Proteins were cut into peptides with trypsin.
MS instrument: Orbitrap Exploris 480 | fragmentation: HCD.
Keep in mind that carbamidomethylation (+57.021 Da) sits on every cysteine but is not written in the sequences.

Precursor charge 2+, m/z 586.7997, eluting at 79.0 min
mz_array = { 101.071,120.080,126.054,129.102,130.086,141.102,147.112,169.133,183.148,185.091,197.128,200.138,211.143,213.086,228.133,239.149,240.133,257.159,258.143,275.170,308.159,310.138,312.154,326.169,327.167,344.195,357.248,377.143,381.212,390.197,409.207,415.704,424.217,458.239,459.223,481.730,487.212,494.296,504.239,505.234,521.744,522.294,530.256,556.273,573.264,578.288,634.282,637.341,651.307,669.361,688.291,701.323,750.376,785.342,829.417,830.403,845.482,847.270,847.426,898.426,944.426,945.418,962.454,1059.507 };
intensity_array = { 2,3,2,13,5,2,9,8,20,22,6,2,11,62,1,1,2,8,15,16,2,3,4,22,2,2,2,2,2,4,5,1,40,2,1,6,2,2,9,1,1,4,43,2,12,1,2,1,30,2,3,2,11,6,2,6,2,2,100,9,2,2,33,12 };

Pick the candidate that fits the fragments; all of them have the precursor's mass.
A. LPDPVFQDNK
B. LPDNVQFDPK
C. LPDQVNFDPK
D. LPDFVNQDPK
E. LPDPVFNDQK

LPDPVFNDQK, candidate E.

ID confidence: 0.99
Fragment assignments:
| m/z | ion |
|---|---|
| 101.071 | imm(Q) |
| 120.080 | imm(F) |
| 129.102 | y1-H2O |
| 130.086 | y1-NH3 |
| 147.112 | y1 |
| 169.133 | PV-CO internal |
| 183.148 | a2 |
| 185.091 | PD-CO internal |
| 197.128 | PV internal |
| 211.143 | b2 |
| 213.086 | PD internal |
| 257.159 | y2-H2O |
| 258.143 | y2-NH3 |
| 275.170 | y2 |
| 308.159 | b3-H2O |
| 310.138 | PDP internal |
| 312.154 | DPV internal |
| 326.169 | b3 |
| 344.195 | PVF internal |
| 377.143 | FND internal |
| 390.197 | y3 |
| 409.207 | PDPV internal |
| 415.704 | y7-NH3++ |
| 424.217 | y7++ |
| 458.239 | PVFN internal |
| 459.223 | DPVF internal |
| 481.730 | y8++ |
| 487.212 | y4-NH3 |
| 494.296 | a5 |
| 504.239 | y4 |
| 521.744 | y9-NH3++ |
| 522.294 | b5 |
| 530.256 | y9++ |
| 556.273 | PDPVF internal |
| 573.264 | PVFND internal |
| 578.288 | parent-NH3++ |
| 634.282 | y5-NH3 |
| 651.307 | y5 |
| 669.361 | b6 |
| 701.323 | PVFNDQ internal |
| 750.376 | y6 |
| 829.417 | y7-H2O |
| 830.403 | y7-NH3 |
| 847.426 | y7 |
| 898.426 | b8 |
| 945.418 | y8-NH3 |
| 962.454 | y8 |
| 1059.507 | y9 |